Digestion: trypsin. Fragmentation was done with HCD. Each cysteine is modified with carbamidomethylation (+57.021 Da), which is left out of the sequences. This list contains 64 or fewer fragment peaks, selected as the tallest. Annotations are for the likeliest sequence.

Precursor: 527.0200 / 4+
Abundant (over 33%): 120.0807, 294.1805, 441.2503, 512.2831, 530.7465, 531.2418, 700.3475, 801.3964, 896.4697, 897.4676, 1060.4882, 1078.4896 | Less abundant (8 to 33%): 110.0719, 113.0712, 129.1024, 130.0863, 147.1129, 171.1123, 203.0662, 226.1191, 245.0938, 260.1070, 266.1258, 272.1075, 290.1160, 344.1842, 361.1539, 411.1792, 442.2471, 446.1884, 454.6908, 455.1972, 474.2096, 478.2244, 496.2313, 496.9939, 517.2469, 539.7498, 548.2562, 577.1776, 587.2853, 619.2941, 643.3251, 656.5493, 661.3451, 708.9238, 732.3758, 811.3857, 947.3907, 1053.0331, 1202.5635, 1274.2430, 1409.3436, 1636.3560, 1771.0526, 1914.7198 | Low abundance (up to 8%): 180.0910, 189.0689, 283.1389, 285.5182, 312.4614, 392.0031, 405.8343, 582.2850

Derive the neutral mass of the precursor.
The value is 2104.051 Da, the product of (m/z − 1.00728) and 4.

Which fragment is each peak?
147.1129 -> y(1) +K | 294.1805 -> y(2) +F | 441.2503 -> y(3) +F | 512.2831 -> y(4) +A | 643.3251 -> y(5) +M | 700.3475 -> y(6) +G | 801.3964 -> y(7) +T | 171.1123 -> b(2) +IG | 661.3451 -> b(6) | 732.3758 -> b(7) +A | 496.2313 -> b(10)++ +GSD | 1078.4896 -> b(11) +S | 539.7498 -> b(11)++ | 129.1024 -> y(1)-H2O | 130.0863 -> y(1)-NH3 | 896.4697 -> y(8)-H2O | 1060.4882 -> b(11)-H2O | 530.7465 -> b(11)-H2O++ | 531.2418 -> b(11)-NH3++ | 587.2853 -> b(12)-H2O++ | 1053.0331 -> parent++ | 189.0689 -> GM internal | 203.0662 -> SD internal | 226.1191 -> PQ internal | 260.1070 -> GMA internal | 266.1258 -> QH internal | 272.1075 -> TGM-H2O internal | 283.1389 -> GPQ internal | 290.1160 -> TGM internal | 361.1539 -> TGMA internal | 619.2941 -> PQHQAG internal | 110.0719 -> Imm-H | 120.0807 -> Imm-F | 897.4676 -> y(8)-H2O 13C

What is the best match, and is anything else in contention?
IGPQHQAGSDSLLTGMAFFK
How sure: 0.90

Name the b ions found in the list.
b2, b6, b7, b10 and b11.